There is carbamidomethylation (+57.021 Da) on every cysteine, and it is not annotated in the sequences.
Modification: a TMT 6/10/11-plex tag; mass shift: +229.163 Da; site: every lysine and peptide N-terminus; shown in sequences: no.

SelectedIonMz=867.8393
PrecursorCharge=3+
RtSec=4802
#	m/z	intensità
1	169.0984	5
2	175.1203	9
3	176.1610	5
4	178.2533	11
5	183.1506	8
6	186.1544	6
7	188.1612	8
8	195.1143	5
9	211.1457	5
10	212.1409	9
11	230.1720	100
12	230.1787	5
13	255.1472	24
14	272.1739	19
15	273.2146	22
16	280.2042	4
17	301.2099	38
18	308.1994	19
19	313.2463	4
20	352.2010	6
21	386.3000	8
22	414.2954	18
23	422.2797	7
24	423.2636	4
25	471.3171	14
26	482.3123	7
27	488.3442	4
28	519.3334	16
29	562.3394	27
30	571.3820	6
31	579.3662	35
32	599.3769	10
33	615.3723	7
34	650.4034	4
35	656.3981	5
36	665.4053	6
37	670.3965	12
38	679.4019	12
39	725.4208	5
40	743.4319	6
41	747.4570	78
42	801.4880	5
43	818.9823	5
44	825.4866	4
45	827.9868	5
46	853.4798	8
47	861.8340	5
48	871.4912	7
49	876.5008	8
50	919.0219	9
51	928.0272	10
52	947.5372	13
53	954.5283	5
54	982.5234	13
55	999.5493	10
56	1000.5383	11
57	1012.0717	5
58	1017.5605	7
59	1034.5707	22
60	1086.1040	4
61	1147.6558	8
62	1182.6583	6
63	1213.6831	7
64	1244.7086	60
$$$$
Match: no reliable match
Measured neutral mass: 2600.496 Da

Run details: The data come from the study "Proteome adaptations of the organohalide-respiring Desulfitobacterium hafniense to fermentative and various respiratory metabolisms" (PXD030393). Species of origin: Desulfitobacterium hafniense DCB-2. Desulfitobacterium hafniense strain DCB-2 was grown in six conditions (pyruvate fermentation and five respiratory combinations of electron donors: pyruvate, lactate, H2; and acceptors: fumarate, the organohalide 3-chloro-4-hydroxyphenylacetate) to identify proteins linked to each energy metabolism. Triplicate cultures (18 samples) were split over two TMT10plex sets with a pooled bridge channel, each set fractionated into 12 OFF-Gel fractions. Sample conditions: strain: DCB-2; material: cells; extract: OFF-Gel peptide fraction; fraction: 07. Digestion protease: trypsin. Measured on Orbitrap Fusion Lumos (HCD).